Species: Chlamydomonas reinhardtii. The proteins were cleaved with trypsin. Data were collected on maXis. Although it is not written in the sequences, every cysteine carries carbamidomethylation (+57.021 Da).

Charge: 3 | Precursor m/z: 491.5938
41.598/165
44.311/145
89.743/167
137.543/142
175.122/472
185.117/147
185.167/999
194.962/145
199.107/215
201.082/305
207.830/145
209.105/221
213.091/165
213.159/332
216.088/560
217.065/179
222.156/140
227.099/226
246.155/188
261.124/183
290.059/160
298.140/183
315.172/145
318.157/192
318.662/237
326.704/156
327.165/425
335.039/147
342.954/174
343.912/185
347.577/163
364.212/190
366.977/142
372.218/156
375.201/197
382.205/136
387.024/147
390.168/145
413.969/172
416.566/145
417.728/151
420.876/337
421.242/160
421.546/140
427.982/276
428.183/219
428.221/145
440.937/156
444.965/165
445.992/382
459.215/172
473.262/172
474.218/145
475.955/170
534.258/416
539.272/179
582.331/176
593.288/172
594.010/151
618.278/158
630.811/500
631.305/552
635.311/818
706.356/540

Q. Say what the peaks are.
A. 175.122 -> y1 | 246.155 -> y2 | 375.201 -> y3 | 635.311 -> y5 | 318.157 -> y5 2+ | 706.356 -> y6 | 417.728 -> y7 2+ | 630.811 -> y11 2+ | 420.876 -> y11 3+ | 213.159 -> b2 | 261.124 -> y4-NH3 2+ | 618.278 -> y5-NH3 | 421.242 -> b4-H2O | 185.167 -> a2 | 298.140 -> internal-PEA

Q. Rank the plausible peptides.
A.
1) VLPEAEKAPYEAR [99%]